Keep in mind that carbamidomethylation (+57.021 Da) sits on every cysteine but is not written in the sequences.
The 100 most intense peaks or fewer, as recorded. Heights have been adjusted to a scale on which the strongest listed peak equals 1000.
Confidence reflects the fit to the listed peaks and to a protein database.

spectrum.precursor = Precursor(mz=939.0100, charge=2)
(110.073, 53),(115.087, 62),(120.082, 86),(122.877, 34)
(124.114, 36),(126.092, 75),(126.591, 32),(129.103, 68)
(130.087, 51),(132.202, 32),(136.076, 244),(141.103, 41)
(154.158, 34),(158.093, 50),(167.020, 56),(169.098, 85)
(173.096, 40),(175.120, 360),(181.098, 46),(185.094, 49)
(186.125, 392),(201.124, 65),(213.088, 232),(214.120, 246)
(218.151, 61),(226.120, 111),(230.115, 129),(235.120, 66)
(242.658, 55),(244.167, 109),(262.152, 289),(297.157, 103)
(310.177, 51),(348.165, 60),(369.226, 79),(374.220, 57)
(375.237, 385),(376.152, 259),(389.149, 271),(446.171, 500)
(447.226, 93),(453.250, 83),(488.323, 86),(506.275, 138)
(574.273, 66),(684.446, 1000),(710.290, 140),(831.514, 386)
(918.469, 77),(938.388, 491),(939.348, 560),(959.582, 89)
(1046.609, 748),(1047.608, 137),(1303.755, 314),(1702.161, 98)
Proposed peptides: {"NVTQMSK[+42.0106]SQFPVILSR": 0.99}
Modifications: acetylation on K7; Elemental formula: C82H137N23O25S; Calculated monoisotopic mass: 1875.9877 Da; Precursor mass error: +9.5 ppm; Explained intensity: 52%; Backbone bonds with an ion: 10 of 15; Protein match: Melanoma-associated antigen B10 (MAGEB10, Q96LZ2); Organism: Homo sapiens; Neutral mass: 1876.005 Da; Residues the ladder does not order: N1-V2, T3-M5, S6-K7, P11-V12
Explained peaks: y1 (175.12), y2 (262.15), y3 (375.24), y4 (488.32), y6 (684.45), y7 (831.51), y8 (959.58), y9 (1046.61), y11 (1303.76), b2 (214.12), b5 (574.27), y1-NH3 (158.09), b3-H2O (297.16), a2 (186.13), internal-VT (201.12), internal-TQ (230.12), imm(F) (120.08), imm(K(ac)-NH3) (126.09), y9 isotope (1047.61)

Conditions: Sample: Homo sapiens. The protein sample was treated with trypsin for digestion. Frag. method: HCD.